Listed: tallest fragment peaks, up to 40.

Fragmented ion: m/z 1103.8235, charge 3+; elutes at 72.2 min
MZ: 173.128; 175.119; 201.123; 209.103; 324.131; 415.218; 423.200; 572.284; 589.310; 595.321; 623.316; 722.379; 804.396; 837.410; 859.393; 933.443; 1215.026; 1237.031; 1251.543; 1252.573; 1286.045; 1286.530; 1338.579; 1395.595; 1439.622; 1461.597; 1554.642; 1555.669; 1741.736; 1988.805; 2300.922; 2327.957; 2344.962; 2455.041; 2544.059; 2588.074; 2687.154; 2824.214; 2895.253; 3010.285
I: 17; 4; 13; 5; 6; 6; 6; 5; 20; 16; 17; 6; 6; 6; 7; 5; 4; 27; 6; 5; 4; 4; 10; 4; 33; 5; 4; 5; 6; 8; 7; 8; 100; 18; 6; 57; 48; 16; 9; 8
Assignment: SLVDAHVDKPVC(cam)PEWDTSGTC(cam)ENTPGPYR with a sodium ion in place of a proton (+21.982 Da) (unlocalised)
P(correct): 90%
Not ruled out: none
Protein match: Uncharacterized protein (g.17744, A0A1B6F1K6) | Position in protein: 75-103 | Measured neutral mass: 3308.449 Da
Labelled peaks: 173.128 a2; 175.119 y1; 201.123 b2; 209.103 internal AH; 324.131 internal DAH; 415.218 b4; 423.200 internal VDAH; 572.284 y5-NH3; 589.310 y5; 595.321 a6; 623.316 b6; 722.379 b7; 804.396 y7; 837.410 b8; 933.443 y8; 1237.031 y21²⁺; 1251.543 y11; 1286.045 y22-NH3²⁺; 1338.579 y12; 1439.622 y13; 1554.642 y14; 1988.805 y17; 2327.957 y20-NH3; 2344.962 y20; 2455.041 y21-H2O; 2588.074 y22; 2687.154 y23; 2824.214 y24; 2895.253 y25; 3010.285 y26

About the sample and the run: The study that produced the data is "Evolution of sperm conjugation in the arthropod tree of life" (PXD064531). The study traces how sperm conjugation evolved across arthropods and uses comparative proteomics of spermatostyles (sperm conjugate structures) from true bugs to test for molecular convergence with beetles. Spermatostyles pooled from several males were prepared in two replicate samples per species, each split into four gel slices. The sample: organism: Cuerna striata; material: spermatostyles (pooled from several males); extract: SDS-PAGE gel slice, in-gel tryptic digest; fraction: gel slice 4. Proteins were cut into peptides with trypsin. The experiment used Orbitrap Fusion Lumos as its mass spectrometer.